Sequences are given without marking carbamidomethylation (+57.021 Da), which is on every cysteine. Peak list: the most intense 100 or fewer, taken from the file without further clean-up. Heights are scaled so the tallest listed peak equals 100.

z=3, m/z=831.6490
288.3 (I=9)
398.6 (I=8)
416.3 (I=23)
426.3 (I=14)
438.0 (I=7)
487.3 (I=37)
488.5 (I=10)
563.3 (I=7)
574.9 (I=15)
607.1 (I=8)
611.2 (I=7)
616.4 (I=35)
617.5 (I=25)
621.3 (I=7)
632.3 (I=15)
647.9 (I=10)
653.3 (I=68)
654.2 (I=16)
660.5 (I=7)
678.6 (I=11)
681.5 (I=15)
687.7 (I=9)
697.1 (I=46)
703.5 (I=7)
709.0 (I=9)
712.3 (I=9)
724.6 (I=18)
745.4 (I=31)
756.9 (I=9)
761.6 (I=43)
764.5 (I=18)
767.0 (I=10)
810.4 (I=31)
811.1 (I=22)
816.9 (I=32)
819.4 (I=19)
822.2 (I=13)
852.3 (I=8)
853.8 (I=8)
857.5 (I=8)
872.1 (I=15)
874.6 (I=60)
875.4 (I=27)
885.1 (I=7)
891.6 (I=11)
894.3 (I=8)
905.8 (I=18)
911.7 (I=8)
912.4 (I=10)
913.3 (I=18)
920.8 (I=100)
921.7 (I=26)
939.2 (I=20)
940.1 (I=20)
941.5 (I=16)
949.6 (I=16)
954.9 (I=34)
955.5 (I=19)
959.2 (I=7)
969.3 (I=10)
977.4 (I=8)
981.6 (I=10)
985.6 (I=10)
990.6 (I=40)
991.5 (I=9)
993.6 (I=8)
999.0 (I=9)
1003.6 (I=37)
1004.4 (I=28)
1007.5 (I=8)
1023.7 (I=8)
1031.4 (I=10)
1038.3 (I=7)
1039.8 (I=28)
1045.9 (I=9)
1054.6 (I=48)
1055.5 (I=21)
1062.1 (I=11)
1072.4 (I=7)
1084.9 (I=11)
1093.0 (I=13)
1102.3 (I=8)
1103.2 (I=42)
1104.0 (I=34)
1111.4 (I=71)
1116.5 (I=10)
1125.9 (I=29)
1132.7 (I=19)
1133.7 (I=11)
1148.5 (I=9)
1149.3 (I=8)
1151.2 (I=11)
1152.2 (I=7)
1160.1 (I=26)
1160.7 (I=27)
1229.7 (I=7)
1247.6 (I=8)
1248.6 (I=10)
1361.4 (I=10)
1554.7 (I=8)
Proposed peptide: ARS[Phospho]EEPS[Phospho]EEADEEEEEAQLR - high
Chemical formula: C92H147N27O50P2
Monoisotopic mass: 2491.9265 Da
Explained intensity: 56%
Cleavages seen: 12 of 19
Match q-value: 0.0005
Observed mass: 2491.925 Da
Explained peaks: {"288.3": "y_2 +LR", "416.3": "y_3 +Q", "487.3": "y_4 +A", "616.4": "y_5 +E", "745.4": "y_6 +E", "874.6": "y_7 +E", "438.0": "y_7++", "1003.6": "y_8 +E", "1132.7": "y_9 +E", "1247.6": "y_10 +D", "724.6": "y_12++ +EA", "920.8": "y_15++ +PS[Phospho]E", "653.3": "b_5", "1361.4": "b_11", "681.5": "b_11++", "810.4": "b_13++ +EE", "939.2": "b_15++ +EE", "1039.8": "b_17++ +EA", "1103.2": "b_18++ +Q", "1160.1": "b_19++ +L", "857.5": "y_7-NH3", "426.3": "b_4-H3PO4", "819.4": "b_7-H3PO4", "1148.5": "b_10-H3PO4", "574.9": "b_10-H3PO4++", "632.3": "b_11-H3PO4++", "697.1": "b_12-H3PO4++", "761.6": "b_13-H3PO4++", "954.9": "b_16-H3PO4++", "990.6": "b_17-H3PO4++", "1054.6": "b_18-H3PO4++", "1111.4": "b_19-H3PO4++", "985.6": "y_16++ or y_8-H2O", "654.2": "b_5 M+1", "875.4": "y_7 M+1"}

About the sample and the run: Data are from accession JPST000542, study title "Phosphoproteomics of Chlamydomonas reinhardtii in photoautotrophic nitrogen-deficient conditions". The sample: organism: Chlamydomonas reinhardtii; material: cells; genotype: tar1-1 mutant; medium: photoautotrophic, nitrogen-deficient, air with 5% CO2. The peptides come from proteins digested with trypsin. Analysis was carried out on LTQ Orbitrap. MS2 resolution: low (0.5 m/z tolerance).